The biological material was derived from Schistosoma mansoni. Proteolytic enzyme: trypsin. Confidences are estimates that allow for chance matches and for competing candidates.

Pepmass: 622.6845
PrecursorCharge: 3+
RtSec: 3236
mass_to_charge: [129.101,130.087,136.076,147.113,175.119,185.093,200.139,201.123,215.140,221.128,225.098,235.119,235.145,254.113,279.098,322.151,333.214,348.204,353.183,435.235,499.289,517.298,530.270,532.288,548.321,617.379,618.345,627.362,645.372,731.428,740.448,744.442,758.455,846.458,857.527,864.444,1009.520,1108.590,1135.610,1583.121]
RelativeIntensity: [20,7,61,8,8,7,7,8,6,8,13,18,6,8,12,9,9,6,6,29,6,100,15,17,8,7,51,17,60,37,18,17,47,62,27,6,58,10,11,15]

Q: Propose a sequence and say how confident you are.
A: IPHSPIIVYDITPSSVK
Conf.: high

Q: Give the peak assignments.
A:
ion	m/z
y1	147.113
y3	333.214
y5	517.298
y6	618.345
y7	731.428
y8	846.458
y9	1009.520
y10	1108.590
b3	348.204
b4	435.235
b5	532.288
b6	645.372
b7	758.455
b8	857.527
b10	1135.610
y1-H2O	129.101
y1-NH3	130.087
y5-H2O	499.289
b6-H2O	627.362
b7-H2O	740.448
a6	617.379
SP internal	185.093
IT internal	215.140
HS internal	225.098
PH internal	235.119
YD internal	279.098
PHS internal	322.151
imm(Y)	136.076

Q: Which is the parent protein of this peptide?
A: Aldedh domain-containing protein (A0A3Q0KEJ5), residues 310 to 326.

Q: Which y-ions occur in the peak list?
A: y1, y3, y5, y6, y7, y8, y9 and y10.

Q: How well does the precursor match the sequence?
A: Calculated m/z 622.6839 implies an error of +1.0 ppm.